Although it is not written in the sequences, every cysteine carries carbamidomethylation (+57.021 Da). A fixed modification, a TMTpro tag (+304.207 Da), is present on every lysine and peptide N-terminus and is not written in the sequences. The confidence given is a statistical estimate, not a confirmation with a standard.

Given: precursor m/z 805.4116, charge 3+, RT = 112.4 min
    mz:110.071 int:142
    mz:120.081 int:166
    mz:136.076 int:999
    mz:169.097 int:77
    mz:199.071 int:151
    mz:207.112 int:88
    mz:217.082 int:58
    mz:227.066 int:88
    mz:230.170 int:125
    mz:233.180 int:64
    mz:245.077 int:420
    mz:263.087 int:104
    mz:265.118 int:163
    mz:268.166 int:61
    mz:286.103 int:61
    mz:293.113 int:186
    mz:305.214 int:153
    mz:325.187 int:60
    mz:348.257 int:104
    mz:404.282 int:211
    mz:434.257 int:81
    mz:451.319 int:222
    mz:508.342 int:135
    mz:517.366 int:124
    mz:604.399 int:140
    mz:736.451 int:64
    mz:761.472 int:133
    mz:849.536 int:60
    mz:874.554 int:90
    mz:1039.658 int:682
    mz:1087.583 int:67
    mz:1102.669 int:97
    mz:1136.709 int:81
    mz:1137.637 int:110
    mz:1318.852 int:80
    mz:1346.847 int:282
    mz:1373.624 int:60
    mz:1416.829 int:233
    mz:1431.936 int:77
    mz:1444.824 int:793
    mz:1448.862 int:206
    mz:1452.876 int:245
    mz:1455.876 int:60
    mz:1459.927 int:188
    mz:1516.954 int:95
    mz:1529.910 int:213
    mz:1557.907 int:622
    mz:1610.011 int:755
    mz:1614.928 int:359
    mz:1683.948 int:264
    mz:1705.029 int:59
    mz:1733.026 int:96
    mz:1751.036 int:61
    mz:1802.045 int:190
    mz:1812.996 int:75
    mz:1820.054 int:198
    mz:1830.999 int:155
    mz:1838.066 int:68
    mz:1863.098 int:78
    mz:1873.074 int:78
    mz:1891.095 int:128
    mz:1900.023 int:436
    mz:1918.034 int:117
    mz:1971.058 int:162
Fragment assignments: 263.087 -> y2; 404.282 -> b1; 517.366 -> b2; 604.399 -> b3; 1137.637 -> b7; 1444.824 -> b10; 1557.907 -> b11; 1614.928 -> b12; 1830.999 -> b14; 1918.034 -> b15; 245.077 -> y2-18; 1039.658 -> b7-98; 1136.709 -> b8-98; 1346.847 -> b10-98; 1459.927 -> b11-98; 1516.954 -> b12-98; 1683.948 -> b13-18; 1733.026 -> b14-98; 1812.996 -> b14-18; 1820.054 -> b15-98; 1900.023 -> b15-18; 1891.095 -> b16-98; 1971.058 -> b16-18; 1416.829 -> a10; 1529.910 -> a11; 199.071 -> internal SE-18; 217.082 -> internal SE; 265.118 -> internal YE-28; 293.113 -> internal YE; 136.076 -> Imm-Y; 305.214 -> whole tag
Candidates, best first: {"VLSPLRS(ph)PPLIGSESAYED": "95%"}
Modified residues: phosphorylation on S7 | Error: +1.1 ppm | Explained intensity: 67% | Cleavages seen: 10 of 18 | From protein: Microtubule-associated protein 1B (Map1b, P15205) | Precursor neutral mass: 2413.213 Da | Termini: one end was not made by the enzyme

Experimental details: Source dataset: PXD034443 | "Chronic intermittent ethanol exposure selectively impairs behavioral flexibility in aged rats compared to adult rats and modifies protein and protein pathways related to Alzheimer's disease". organism=Rattus norvegicus. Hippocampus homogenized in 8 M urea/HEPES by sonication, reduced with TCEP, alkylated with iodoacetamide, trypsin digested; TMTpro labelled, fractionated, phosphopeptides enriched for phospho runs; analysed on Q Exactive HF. Conditions of this sample: material: hippocampus; time: aged (70 weeks old at start); extract: phosphopeptide enrichment; tmt mix: ethanol gavage and water gavage rats; fraction: 4. Proteolysis was carried out with trypsin. Instrument for these spectra: Q Exactive HF.